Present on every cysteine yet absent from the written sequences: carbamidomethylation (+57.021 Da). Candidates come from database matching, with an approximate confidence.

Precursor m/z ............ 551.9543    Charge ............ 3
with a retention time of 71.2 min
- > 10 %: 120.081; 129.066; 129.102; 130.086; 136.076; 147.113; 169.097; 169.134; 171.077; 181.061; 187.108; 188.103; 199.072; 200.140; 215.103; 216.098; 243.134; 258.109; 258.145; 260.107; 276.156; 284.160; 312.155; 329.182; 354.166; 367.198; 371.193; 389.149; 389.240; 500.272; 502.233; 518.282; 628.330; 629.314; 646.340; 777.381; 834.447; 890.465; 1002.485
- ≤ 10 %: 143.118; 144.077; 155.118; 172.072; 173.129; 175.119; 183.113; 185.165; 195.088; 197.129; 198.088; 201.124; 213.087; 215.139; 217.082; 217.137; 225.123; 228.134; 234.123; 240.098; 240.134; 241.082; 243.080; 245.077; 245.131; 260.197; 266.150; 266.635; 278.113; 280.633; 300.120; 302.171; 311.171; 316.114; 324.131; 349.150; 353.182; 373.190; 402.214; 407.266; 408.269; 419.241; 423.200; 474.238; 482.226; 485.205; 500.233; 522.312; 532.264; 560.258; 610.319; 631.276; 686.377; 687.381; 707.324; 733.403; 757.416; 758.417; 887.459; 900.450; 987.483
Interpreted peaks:
y(1)+: 175.12
y(3)+: 419.24
y(6)+: 733.40
y(7)+: 834.45
b(2)+: 195.09
b(3)+: 324.13
b(4)+: 423.20
b(5)+: 560.26
b(5)++: 280.63
b(6)+: 707.32
b(6)++: 354.17
y(3)-NH3+: 402.21
a(5)+: 532.26
immonium F: 120.08
ID: GHEVHFITSNIPFR - 90%
Mods: none | Theoretical neutral mass: 1652.8423 Da | Error: -0.8 ppm | Bonds covered: 9 of 13 | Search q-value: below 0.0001 | Precursor neutral mass: 1652.841 Da | Residues whose order the peaks leave open: G1-H2, S9-I11, P12-F13

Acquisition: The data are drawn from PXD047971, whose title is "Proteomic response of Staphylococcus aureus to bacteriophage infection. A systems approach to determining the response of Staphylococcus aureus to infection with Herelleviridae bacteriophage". Taxonomy: Staphylococcus aureus. The study asks how a phage-resistant clinical Staphylococcus aureus strain of sequence type 239 responds to infection with a Herelleviridae phage. Exponential cultures were either infected with phage vB_SauM-515A1 at MOI 10 or left uninfected for 30 min, in three biological replicates, and analysed by proteomics alongside transcriptomics. Cells were lysed with lysostaphin and deoxycholate, reduced with TCEP, alkylated with chloroacetamide, precipitated with chloroform-methanol, digested with trypsin and desalted on C18. Analysis was by nanoLC reversed-phase C18 on a Q Exactive HF-X with nano-ESI. enzyme=trypsin.